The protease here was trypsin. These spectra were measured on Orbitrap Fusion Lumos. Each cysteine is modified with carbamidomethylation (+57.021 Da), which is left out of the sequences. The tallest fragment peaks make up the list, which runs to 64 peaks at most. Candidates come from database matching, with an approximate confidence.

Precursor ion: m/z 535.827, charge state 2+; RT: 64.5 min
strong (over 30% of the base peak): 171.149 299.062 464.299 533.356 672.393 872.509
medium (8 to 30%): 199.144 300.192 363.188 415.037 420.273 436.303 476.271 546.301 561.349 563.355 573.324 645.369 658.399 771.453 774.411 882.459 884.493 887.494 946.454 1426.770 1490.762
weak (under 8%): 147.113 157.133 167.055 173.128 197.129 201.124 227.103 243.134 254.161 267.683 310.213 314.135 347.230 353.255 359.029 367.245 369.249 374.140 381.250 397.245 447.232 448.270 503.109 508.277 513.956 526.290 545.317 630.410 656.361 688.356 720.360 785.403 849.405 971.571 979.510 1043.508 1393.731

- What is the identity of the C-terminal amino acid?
  K, that is, lysine.

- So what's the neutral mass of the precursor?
  Neutral mass: 1069.639 Da; formula: (m/z − 1.00728) × 2.

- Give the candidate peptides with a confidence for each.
  - VVTVPVISEK, probability 0.99

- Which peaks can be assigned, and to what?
  147.113 → y1
363.188 → y3
476.271 → y4
672.393 → y6
872.509 → y8
971.571 → y9
199.144 → b2
300.192 → b3
381.250 → b4-H2O
171.149 → a2
310.213 → internal PVI
397.245 → internal VTVP
526.290 → internal PVISE
Probable co-eluting peptide: LPRPPPPEM(ox)PESLK, 3+, precursor 535.29. Ions: y3 347.230, b3 367.245, b4 464.299, b5 561.349, y5 573.324, b6 658.399, y6 720.360, y7 849.405, b8 884.493, y8 946.454, y9 1043.508, y13 1490.762